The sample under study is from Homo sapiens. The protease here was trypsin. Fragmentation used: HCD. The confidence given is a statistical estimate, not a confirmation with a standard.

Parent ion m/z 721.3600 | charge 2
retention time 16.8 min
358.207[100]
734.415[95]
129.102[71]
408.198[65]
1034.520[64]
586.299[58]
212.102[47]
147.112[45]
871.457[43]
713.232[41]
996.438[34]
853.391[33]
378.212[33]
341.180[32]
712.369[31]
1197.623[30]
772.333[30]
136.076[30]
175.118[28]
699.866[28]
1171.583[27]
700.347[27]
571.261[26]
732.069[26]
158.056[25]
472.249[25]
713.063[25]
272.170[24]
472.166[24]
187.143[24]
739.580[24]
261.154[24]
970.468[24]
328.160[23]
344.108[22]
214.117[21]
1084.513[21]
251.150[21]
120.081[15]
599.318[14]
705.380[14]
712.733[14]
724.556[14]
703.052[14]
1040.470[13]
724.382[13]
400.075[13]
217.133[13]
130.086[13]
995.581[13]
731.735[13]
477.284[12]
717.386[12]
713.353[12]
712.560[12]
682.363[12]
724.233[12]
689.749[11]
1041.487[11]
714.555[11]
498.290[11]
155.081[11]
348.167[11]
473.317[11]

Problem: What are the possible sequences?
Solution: {"(carb)-NIHYNSVVNPNK": 0.99}

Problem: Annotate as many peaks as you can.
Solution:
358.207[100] y3
734.415[95] unknown
129.102[71] y1-H2O
408.198[65] b3
1034.520[64] y9
586.299[58] y10++
212.102[47] int. NP
147.112[45] y1
871.457[43] y8
713.232[41] unknown
996.438[34] unknown
853.391[33] b7-H2O
378.212[33] unknown
341.180[32] y3-NH3
712.369[31] unknown
1197.623[30] unknown
772.333[30] b6
136.076[30] imm Y
175.118[28] unknown
699.866[28] unknown
1171.583[27] y10
700.347[27] unknown
571.261[26] b4
732.069[26] unknown
158.056[25] b1
472.249[25] y4
713.063[25] unknown
272.170[24] unknown
472.166[24] unknown
187.143[24] unknown
739.580[24] unknown
261.154[24] y2
970.468[24] b8
328.160[23] unknown
344.108[22] unknown
214.117[21] int. VN
1084.513[21] b9
251.150[21] int. IH
120.081[15] unknown
599.318[14] unknown
705.380[14] unknown
712.733[14] unknown
724.556[14] unknown
703.052[14] unknown
1040.470[13] unknown
724.382[13] unknown
400.075[13] unknown
217.133[13] unknown
130.086[13] y1-NH3
995.581[13] unknown
731.735[13] unknown
477.284[12] unknown
717.386[12] unknown
713.353[12] unknown
712.560[12] unknown
682.363[12] unknown
724.233[12] unknown
689.749[11] unknown
1041.487[11] unknown
714.555[11] unknown
498.290[11] unknown
155.081[11] unknown
348.167[11] unknown
473.317[11] unknown

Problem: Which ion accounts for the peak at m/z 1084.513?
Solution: m/z: 1084.513 | Ion: b9 | Description: the first 9 residues (NIHYNSVVN), charge 1+